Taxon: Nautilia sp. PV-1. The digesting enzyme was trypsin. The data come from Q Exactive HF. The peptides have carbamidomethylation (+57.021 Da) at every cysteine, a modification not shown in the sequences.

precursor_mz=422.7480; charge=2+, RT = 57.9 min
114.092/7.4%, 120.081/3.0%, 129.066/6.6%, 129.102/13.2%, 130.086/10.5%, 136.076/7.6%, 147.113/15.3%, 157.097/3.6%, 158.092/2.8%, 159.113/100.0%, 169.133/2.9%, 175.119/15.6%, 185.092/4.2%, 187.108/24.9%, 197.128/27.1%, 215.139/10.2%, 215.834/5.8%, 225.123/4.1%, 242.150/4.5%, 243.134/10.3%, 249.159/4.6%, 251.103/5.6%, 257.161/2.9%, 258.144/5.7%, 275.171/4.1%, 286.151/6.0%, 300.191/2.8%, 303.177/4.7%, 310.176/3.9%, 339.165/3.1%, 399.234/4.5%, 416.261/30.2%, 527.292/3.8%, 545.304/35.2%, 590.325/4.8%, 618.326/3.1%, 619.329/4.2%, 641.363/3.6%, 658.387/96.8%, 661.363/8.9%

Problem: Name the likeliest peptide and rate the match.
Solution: SVLEIQR [very high, 98%]

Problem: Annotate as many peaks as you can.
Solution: 175.119 = y1+, 303.177 = y2+, 416.261 = y3+, 545.304 = y4+, 658.387 = y5+, 187.108 = b2+, 300.191 = b3+, 158.092 = y1-NH3+, 286.151 = y2-NH3+, 399.234 = y3-NH3+, 527.292 = y4-H2O+, 641.363 = y5-NH3+, 159.113 = a2+, 215.139 = internal-LE-CO, 225.123 = internal-LE-H2O, 242.150 = internal-IQ, 243.134 = internal-LE

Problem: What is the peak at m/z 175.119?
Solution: The signal at m/z 175.119 is annotated y1+: the last residue (R), charge 1+.

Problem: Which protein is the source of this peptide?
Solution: HDOD domain-containing protein (NAMH_1260, B9L5L5, Nautilia profundicola), residues 18 to 24.

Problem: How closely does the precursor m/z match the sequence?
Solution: Computed m/z 422.7480, giving 0.0 ppm error.

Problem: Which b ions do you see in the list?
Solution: b2 and b3.